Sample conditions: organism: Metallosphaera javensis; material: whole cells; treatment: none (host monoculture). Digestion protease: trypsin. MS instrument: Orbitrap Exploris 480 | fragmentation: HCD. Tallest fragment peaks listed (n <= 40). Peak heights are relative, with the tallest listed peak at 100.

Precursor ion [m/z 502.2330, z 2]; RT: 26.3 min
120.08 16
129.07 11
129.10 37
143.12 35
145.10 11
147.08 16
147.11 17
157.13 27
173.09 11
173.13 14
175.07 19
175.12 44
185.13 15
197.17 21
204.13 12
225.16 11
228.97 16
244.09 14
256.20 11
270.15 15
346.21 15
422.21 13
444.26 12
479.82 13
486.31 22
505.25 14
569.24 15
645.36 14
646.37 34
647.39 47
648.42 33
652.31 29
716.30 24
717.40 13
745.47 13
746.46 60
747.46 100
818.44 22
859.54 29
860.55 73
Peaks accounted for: [(204.13, "y2 +KG"), (422.21, "y4 +AM(+15.99)"), (569.24, "y5 +M(+15.99)"), (175.07, "b2 +SS"), (505.25, "y5-CH4SO"), (652.31, "y6-CH4SO"), (270.15, "b3-H2O"), (147.08, "a2"), (120.08, "immonium F")]
Candidate sequences:
#1 SSLFM(+15.99)AM(+15.99)KG - strong
Elemental formula: C42H70N10O14S2
Error: +0.0 ppm
Matched intensity: 15%
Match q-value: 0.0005
Order taken from the database: L3-F4, A6-M7, K8-G9